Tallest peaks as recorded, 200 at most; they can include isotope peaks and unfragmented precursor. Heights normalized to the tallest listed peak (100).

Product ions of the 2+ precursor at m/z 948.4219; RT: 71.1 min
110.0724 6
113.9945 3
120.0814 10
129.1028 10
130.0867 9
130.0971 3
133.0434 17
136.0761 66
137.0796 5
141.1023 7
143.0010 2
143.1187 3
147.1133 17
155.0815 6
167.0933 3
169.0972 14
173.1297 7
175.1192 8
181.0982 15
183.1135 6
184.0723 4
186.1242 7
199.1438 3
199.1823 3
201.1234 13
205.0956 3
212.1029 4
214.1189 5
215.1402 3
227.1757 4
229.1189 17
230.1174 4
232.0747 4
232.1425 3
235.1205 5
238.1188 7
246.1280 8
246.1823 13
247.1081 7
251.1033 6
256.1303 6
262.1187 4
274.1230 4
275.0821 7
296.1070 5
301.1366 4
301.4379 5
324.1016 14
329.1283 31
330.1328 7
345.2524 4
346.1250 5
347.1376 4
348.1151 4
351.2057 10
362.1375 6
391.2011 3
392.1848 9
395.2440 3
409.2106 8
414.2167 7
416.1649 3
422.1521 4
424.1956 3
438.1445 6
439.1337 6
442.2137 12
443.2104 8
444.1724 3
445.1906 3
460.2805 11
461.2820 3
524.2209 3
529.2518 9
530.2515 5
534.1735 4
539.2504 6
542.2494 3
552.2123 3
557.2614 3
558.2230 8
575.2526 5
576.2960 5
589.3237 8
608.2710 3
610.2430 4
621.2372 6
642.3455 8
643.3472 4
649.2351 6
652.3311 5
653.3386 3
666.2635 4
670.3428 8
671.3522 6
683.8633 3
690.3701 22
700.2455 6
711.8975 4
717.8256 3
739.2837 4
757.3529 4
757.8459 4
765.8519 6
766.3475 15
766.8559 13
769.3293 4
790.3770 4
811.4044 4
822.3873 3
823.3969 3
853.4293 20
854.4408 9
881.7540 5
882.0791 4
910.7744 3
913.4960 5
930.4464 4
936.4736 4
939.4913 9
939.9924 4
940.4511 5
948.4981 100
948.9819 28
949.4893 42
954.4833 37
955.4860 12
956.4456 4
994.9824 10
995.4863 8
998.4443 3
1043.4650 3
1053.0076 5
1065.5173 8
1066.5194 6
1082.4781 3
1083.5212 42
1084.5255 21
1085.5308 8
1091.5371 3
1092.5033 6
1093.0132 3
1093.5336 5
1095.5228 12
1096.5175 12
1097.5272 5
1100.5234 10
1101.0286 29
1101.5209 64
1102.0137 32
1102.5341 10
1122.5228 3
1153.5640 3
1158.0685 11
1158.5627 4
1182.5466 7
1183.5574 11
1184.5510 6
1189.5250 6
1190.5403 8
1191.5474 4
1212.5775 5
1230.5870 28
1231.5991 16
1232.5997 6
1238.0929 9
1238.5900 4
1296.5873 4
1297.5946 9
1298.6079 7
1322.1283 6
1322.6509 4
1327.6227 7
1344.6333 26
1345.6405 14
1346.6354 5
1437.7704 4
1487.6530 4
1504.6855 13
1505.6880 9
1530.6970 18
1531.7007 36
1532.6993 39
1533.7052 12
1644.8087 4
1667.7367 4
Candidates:
1. LDYC(cam)NFETYTEDVVK (prob. 99%)
Elemental formula: C84H122N18O30S
Theoretical neutral mass: 1894.8295 Da
Precursor error: -0.1 ppm
Bond coverage: 13 of 14
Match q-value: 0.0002
Neutral mass: 1894.829 Da
Residues the ladder does not order: L1-D2
Explained peaks:
y1 147.1133
y2 246.1823
y3 345.2524
y4 460.2805
y5 589.3237
y6 690.3701
y7 853.4293
y8 954.4833
y9 1083.5212
y10 1230.5870
y11 1344.6333
y12 1504.6855
y13 1667.7367
b2 229.1189
b3 392.1848
b4 552.2123
b5 666.2635
y1-H2O 129.1028
y1-NH3 130.0867
y8-H2O 936.4736
y9-H2O 1065.5173
y10-H2O 1212.5775
y11-NH3 1327.6227
y12-NH3 1487.6530
b5-NH3 649.2351
a2 201.1234
a4 524.2209
internal TED 346.1250
internal C(cam)NF 422.1521
internal YC(cam)N 438.1445
internal DYC(cam) 439.1337
F immonium 120.0814
C(cam) immonium 133.0434
Y immonium 136.0761
Y immonium isotope 137.0796
y4 isotope 461.2820
y8 isotope 955.4860
y9-H2O isotope 1066.5194
y9 isotope 1084.5255
y9 2nd isotope 1085.5308
y10 isotope 1231.5991
y10 2nd isotope 1232.5997
y11 isotope 1345.6405
y11 2nd isotope 1346.6354
y12 isotope 1505.6880

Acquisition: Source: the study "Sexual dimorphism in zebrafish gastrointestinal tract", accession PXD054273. Origin (species): Danio rerio. Conditions of this sample: material: gastrointestinal tract. The sample was digested using trypsin. Instrument and fragmentation method: Q Exactive HF, HCD.